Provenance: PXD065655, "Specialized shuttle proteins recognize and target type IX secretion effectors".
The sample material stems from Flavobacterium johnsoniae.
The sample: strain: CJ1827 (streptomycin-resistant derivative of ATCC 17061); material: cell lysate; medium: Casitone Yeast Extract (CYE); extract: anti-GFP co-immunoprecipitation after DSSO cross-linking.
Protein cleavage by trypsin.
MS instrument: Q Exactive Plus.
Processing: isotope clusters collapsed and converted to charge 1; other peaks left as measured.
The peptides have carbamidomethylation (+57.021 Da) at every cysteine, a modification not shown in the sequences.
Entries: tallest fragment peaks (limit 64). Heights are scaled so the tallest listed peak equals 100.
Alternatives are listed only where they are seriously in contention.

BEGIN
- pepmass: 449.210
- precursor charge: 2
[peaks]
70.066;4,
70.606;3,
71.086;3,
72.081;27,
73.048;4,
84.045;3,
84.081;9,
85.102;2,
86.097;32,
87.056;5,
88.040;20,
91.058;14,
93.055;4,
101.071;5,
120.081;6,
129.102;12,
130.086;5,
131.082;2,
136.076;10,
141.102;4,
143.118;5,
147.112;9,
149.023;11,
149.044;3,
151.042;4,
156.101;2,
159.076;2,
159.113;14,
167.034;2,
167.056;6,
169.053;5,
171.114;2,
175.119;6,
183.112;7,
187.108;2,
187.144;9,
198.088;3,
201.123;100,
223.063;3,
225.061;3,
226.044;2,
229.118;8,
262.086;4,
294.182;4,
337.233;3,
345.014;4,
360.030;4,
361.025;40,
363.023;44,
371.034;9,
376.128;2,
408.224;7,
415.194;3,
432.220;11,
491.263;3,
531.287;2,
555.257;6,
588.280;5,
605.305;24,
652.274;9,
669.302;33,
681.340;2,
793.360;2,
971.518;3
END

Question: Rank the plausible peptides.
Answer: DLNM[Oxidation]NFK
Chance of being right: 99%

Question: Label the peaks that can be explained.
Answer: {"imm K-NH3": 84.081, "imm L/I": 86.097, "imm N": 87.056, "a1": 88.040, "imm F": 120.081, "y1-H2O": 129.102, "y1-NH3": 130.086, "y1": 147.112, "a2": 201.123, "b2": 229.118, "y2": 294.182, "internal NM[Oxidation]N": 376.128, "y3": 408.224, "y4-CH4SO": 491.263, "y4": 555.257, "y5-CH4SO": 605.305, "y5-NH3": 652.274, "y5": 669.302}

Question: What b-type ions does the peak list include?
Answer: b2.

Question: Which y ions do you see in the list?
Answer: y1, y2, y3, y4 and y5.

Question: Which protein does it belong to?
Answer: TonB-dependent siderophore receptor (Fjoh_4221, A5FC34), residues 355 to 361.

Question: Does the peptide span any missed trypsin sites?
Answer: None were missed.